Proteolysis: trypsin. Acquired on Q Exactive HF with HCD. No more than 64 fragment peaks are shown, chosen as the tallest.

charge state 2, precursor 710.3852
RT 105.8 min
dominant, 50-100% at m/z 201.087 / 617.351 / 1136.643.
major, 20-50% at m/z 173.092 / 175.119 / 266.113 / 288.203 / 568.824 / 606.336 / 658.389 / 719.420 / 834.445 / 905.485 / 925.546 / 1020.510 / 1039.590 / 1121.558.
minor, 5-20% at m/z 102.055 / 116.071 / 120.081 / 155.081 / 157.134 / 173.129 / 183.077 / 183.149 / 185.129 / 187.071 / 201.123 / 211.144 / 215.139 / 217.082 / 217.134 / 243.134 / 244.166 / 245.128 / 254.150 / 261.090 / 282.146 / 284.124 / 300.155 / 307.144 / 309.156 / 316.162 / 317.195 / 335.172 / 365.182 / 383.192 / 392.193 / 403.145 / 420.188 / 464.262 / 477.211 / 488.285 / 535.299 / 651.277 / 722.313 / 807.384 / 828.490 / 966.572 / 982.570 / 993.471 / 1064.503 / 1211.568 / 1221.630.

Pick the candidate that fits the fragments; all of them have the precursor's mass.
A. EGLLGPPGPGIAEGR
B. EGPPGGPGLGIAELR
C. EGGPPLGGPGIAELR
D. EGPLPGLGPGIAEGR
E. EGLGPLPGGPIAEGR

EGPPGGPGLGIAELR, listed as B.

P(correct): 0.99
Explained peaks: 102.055 a1 | 175.119 y1 | 187.071 b2 | 266.113 b3-H2O | 284.124 b3 | 288.203 y2 | 309.156 internal-GPPG | 420.188 b5-H2O | 477.211 b6-H2O | 488.285 y4 | 568.824 y12++ | 617.351 y13++ | 658.389 y6 | 828.490 y8 | 925.546 y9 | 982.570 y10 | 1039.590 y11 | 1136.643 y12
Looks chimeric with: LPFASALATGADC(+57.02)K (2+, m/z 711.36): 211.144 b2 | 307.144 y2 | 651.277 y6 | 722.313 y7 | 993.471 y10 | 1064.503 y11 | 1211.568 y12